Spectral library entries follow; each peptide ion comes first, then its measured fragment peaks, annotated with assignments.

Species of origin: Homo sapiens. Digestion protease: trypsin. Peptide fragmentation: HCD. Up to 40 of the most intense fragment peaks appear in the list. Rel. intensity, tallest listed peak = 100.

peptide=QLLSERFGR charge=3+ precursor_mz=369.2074
112.087,2 Imm-R-NH3
129.066,3
141.065,2
149.045,1
167.055,3
173.128,2
175.118,3 y1+
189.087,1 SE-CO internal
196.144,23
197.128,20
214.154,6 a2+
217.081,3 SE internal
224.139,7 b2-H2O+
225.123,3 b2-NH3+
232.139,4 y2+
268.158,13 y4++
299.060,3
323.674,1 y5-H2O++
327.078,10
332.679,8 y5++
337.223,3 b3-H2O+
343.520,1
358.674,1
363.204,93 precursor-H2O+++
367.190,2 y6-H2O++
376.195,100 y6++
379.208,11 y3+
423.731,8 y7-H2O++
424.226,4 y7-NH3++
432.737,97 y7++
466.254,1 b8++
489.279,16 y8++
518.283,5 y4-NH3+
544.795,18
577.272,1
595.282,3
647.325,4 y5-NH3+
691.355,4
708.364,3
734.358,10 y6-NH3+
Confidence: 99%

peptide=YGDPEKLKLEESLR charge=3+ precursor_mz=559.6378
110.073,4
119.050,6
120.082,8
129.103,18
136.077,100 Imm-Y
175.121,7 y1+
193.098,7 a2+
199.108,4 PE-CO internal
199.182,6
221.093,16 b2+
227.104,8 PE internal
336.121,22 b3+
355.200,8 PEK internal
375.237,8 y3+
447.932,22 y11+++
468.286,8 PEKL internal
472.242,4
486.275,6 y4-H2O+
499.291,10
504.281,19 y4+
553.963,10 precursor-NH3+++
596.382,6 PEKLK internal
622.868,7 y10++
633.323,26 y5+
671.394,87 y11++
675.365,5
707.356,4
716.816,3
728.908,18 y12++
746.407,31 y6+
746.918,5
757.418,52 y13++
790.439,7
803.395,6 b7+
874.508,15 y7+
891.442,8
909.373,4
931.487,4 b8+
987.587,11 y8+
1115.684,4 y9+
Confidence: 99%

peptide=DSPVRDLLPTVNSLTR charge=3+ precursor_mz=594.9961
129.102,40
130.050,11
130.086,27
136.076,23
147.113,36
157.134,16
159.113,28
169.134,15 PV-CO internal
171.113,30 PT-CO internal
173.129,15 TV-CO internal
175.071,18 a2+
175.119,35 y1+
181.097,24 PT-H2O internal
183.113,13 TV-H2O internal
183.149,16 LP-CO internal
197.129,20 PV internal
199.108,26 PT internal
201.123,23 TV internal
211.143,14 LP internal
325.141,13
476.284,20 y4+
555.287,13 b5+
581.343,11 PVRDL internal
590.326,64 y5+
668.375,16
670.314,30 b6+
689.394,47 y6+
694.422,12 PVRDLL internal
755.404,14 a7+
781.452,13
783.397,64 b7+
790.440,39 y7+
800.425,22
837.449,11
868.488,35 a8+
869.490,42 y8-H2O+
870.482,18
887.494,100 y8+
896.485,80 b8+
993.555,12
Confidence: 99%

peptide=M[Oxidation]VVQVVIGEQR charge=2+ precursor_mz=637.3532
120.081,5
129.103,5
136.076,12
155.118,19
175.119,9 y1+
183.114,6 b2-CH4SO+
219.117,93 a2+
228.135,17 VQ internal
247.111,56 b2+
249.160,19
254.151,7
265.154,9
277.156,9
282.182,16 b3-CH4SO+
294.952,7
303.178,22 y2+
318.186,7 a3+
327.204,12 VVQ internal
346.180,85 b3+
355.198,7
410.239,5 b4-CH4SO+
432.222,6 y3+
455.759,5 y8-H2O++
474.239,17 b4+
489.243,45 y4+
525.151,5
545.312,4 a5+
573.307,14 b5+
602.326,44 y5+
701.395,83 y6+
800.464,68 y7+
898.386,8
910.515,5 y8-H2O+
911.499,19 y8-NH3+
928.522,100 y8+
981.452,5
992.553,6
997.452,12
1027.591,81 y9+
1136.643,7
Confidence: 99%